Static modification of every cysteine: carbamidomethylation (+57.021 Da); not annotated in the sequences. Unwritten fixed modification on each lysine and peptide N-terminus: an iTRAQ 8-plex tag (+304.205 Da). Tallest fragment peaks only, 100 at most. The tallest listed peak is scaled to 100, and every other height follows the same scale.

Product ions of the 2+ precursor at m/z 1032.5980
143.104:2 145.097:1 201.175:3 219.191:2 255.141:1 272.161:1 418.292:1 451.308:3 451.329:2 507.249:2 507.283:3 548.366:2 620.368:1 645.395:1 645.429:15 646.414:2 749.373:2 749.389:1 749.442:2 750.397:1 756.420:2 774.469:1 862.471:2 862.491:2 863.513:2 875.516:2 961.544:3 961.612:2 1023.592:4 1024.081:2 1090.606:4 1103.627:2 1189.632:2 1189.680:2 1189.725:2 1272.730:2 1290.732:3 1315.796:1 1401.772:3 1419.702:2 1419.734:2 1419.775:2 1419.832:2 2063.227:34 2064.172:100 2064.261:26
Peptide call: SDLEIVEVTEPPK, probability 99%
Mods: only the fixed ones
Precursor mass error: +9.8 ppm
Measured neutral mass: 2063.181 Da
Interpreted peaks: 451.329: y1, 507.283: b2, 548.366: y2, 620.368: b3, 645.429: y3, 749.389: b4, 774.469: y4, 862.491: b5, 875.516: y5, 961.544: b6, 1023.592: p-H2O++, 1024.081: p-NH3++, 1090.606: b7, 1103.627: y7, 1189.680: b8, 1272.730: b9-H2O, 1290.732: b9, 1315.796: y9, 1401.772: b10-H2O, 1419.734: b10, 2064.172: p

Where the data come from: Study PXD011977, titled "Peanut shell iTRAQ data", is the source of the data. The specimen is from Arachis hypogaea. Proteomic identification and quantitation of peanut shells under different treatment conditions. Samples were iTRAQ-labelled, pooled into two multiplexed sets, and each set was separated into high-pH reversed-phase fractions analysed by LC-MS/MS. Recorded for this sample: run type: fraction series; material: shell; extract: high-pH reversed-phase peptide fraction; itraq channels: mixed treatment conditions. Digestion was done with trypsin. Data were collected on TripleTOF 5600.